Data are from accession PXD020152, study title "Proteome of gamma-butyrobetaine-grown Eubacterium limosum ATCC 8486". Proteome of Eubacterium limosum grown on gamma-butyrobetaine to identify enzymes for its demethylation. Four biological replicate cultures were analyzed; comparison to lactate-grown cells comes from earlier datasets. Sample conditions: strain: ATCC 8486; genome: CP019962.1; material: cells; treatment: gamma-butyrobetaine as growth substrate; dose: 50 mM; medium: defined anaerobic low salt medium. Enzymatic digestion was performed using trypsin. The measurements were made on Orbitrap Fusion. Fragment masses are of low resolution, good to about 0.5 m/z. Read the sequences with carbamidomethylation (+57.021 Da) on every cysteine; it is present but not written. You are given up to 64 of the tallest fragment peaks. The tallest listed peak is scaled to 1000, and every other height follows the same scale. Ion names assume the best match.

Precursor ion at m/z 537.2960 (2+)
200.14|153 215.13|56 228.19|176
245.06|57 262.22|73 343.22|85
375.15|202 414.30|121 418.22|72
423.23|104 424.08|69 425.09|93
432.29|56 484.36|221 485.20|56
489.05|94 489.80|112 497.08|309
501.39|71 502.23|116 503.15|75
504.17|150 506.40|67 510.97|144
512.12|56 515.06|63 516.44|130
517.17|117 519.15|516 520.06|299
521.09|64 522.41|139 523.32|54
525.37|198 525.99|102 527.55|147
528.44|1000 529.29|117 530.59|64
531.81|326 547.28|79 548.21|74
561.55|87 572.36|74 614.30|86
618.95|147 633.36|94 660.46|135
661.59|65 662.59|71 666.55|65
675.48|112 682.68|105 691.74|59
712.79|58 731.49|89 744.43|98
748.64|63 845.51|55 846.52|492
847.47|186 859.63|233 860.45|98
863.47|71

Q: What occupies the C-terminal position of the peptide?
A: It is lysine (K).

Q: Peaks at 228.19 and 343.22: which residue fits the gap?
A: The distance between the peaks is 115.03, which fits the residue mass of aspartate (D), 115.03.

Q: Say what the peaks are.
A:
432.29,y4
547.28,y5 +D
660.46,y6 +I
731.49,y7 +A
846.52,y8 +D
228.19,b2 +NL
343.22,b3 +D
414.30,b4 +A
200.14,a2
528.44,precursor-H2O^2
661.59,y6 M+1
847.47,y8 M+1

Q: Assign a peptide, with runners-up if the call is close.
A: NLDAIDLATK
Confidence in the match: 0.99

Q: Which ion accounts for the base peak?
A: The ion observed at m/z 528.44 is precursor-H2O^2. It represents the whole peptide after loss of water.

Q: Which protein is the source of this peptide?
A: Uroporphyrinogen decarboxylase family protein (PTZ04_03050, A0ABT5UJY9), residues 58 to 67 (shared; other genes: 2).

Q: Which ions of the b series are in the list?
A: b2, b3 and b4.

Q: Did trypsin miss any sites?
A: None were missed.